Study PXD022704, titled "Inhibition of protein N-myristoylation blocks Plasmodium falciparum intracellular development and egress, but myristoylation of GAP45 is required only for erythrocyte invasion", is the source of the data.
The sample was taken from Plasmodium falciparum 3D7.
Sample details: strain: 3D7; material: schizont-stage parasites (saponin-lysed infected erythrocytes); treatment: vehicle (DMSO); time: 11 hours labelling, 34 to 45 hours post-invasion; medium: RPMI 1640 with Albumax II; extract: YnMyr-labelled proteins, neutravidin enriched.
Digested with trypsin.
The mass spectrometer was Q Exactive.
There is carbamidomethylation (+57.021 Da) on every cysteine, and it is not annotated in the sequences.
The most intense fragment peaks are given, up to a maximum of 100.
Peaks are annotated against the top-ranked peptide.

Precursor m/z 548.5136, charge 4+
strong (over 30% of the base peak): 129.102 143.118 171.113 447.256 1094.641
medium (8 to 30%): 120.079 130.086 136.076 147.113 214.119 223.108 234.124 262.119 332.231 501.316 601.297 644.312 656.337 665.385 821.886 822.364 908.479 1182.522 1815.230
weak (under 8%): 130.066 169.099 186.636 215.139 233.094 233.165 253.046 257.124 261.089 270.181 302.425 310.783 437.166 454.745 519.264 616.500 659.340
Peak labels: y1 +K = 147.113 | y3 +GK = 332.231 | y4 +N[+0.9840] = 447.256 | y8 = 908.479 | y8^2 = 454.745 | y9^2 +E = 519.264 | y11^2 +SY = 644.312 | b2 +GI = 171.113 | b3 +V = 270.181 | y1-H2O = 129.102 | y1-NH3 = 130.086 | y15-NH3^2 = 822.364 | a2 = 143.118 | int(VN) = 214.119 | int(NF-CO) = 234.124 | int(NF) = 262.119 | int(SYEG) = 437.166 | imm F = 120.079 | imm Y = 136.076
Suggested sequence: GIVNFNDGSSYEGEFKN[+0.9840]GKK (90%)
Modifications: deamidation on N17
Calculated mass: 2190.0229 Da
Explained intensity: 60%
Backbone bonds with an ion: 8 of 19
Protein: MORN repeat protein, putative (PF3D7_1461400, Q8IKL8)
Residues: 63-82
Residues whose order the peaks leave open: G1-I2, N4-S9, S10-Y11, G13-K16, G18-K19